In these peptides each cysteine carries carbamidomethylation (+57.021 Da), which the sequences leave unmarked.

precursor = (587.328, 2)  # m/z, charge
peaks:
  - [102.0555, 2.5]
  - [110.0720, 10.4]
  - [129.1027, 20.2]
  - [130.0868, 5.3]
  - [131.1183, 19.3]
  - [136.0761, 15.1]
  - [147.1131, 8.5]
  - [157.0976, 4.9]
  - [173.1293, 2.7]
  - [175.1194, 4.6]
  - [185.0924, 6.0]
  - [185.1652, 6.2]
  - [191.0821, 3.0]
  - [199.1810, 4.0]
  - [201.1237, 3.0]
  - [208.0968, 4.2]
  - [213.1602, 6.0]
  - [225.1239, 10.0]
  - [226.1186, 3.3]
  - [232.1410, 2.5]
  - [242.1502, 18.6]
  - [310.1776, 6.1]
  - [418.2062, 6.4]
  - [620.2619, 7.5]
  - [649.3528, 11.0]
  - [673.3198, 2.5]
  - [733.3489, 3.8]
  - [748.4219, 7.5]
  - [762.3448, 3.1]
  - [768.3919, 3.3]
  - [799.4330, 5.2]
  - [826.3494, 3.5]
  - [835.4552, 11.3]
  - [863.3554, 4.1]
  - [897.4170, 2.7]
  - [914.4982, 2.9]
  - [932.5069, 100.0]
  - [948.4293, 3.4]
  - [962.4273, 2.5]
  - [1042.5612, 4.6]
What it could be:
1. IQPSVSQSSIK [very high]
PTMs: none; Elemental formula: C50H88N14O18; Monoisotopic mass: 1172.6401 Da; Explained intensity: 62%; Bond coverage: 5 of 10; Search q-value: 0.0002; Protein match: Katanin p60 ATPase-containing subunit A1 (KATNA1, Q38CB9); Position in protein: 658-668; Taxon: Trypanosoma brucei; Observed mass: 1172.641 Da; Residues the ladder does not order: I1-Q2, S6-I10
Assigned peaks: 129.1027 is y1-H2O+ | 130.0868 is y1-NH3+ | 147.1131 is y1+ | 157.0976 is internal PS-CO | 173.1293 is internal SI-CO | 185.0924 is internal PS | 201.1237 is internal SI | 225.1239 is b2-NH3+ | 226.1186 is internal QP | 242.1502 is b2+ | 649.3528 is y6+ | 748.4219 is y7+ | 835.4552 is y8+ | 914.4982 is y9-H2O+ | 932.5069 is y9+ | 1042.5612 is y10-H2O+

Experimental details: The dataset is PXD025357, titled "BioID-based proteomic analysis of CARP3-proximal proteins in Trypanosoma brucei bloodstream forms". The sample comes from Trypanosoma brucei. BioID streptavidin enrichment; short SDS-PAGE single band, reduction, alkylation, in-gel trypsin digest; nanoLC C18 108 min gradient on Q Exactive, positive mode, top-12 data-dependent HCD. Recorded for this sample: material: cells; time: bloodstream form. Enzymatic digestion was performed using trypsin. For these measurements the instrument was Q Exactive. Note that fragments of known charge are reported as if singly charged.